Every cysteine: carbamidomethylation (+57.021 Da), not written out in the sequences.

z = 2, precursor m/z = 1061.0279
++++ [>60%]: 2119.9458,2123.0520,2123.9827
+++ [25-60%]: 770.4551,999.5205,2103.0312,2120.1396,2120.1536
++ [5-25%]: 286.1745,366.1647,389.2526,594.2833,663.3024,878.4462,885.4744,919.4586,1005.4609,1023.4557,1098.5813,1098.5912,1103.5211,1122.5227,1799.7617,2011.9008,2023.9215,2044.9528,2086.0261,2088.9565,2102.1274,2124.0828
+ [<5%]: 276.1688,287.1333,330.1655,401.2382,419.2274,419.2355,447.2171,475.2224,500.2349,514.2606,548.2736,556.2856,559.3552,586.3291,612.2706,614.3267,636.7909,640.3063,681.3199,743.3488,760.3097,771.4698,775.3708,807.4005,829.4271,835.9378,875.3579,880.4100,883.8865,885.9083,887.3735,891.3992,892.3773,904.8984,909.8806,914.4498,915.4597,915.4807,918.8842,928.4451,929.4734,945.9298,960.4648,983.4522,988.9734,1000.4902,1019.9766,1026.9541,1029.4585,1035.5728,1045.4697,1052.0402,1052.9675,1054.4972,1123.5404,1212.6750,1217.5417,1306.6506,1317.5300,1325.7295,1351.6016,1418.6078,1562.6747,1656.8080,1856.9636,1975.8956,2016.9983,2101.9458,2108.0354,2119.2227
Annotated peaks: 276.1688 = y2 +TR, 389.2526 = y3 +I, 559.3552 = y5 +GL, 770.4551 = y7 +PN, 885.4744 = y8 +D, 999.5205 = y9 +N, 1098.5912 = y10 +V, 1325.7295 = y12 +NL, 1656.8080 = y15 +ESN(deam), 878.4462 = y16^2 +V, 1856.9636 = y17 +T, 366.1647 = b3 +TYT, 594.2833 = b5 +VE, 681.3199 = b6 +S, 1023.4557 = b9 +N(deam)NL, 1122.5227 = b10 +V, 1351.6016 = b12 +ND, 1562.6747 = b14 +PN, 447.2171 = b4-H2O, 663.3024 = b6-H2O, 892.3773 = b8-H2O, 1005.4609 = b9-H2O, 1052.0402 = p-H2O^2, 330.1655 = TVE internal
Best match: TYTVESN(deam)NLVNDPNGLITR (0.80); TYTVESNN(deam)LVNDPNGLITR (0.15)

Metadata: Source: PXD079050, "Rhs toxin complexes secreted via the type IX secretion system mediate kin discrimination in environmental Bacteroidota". Source species: Chryseobacterium nematophagum. Sample conditions: material: culture supernatant (secreted proteins); genotype: wild type; time: overnight culture; extract: TCA precipitation. The protease used was trypsin. Data acquired on timsTOF HT.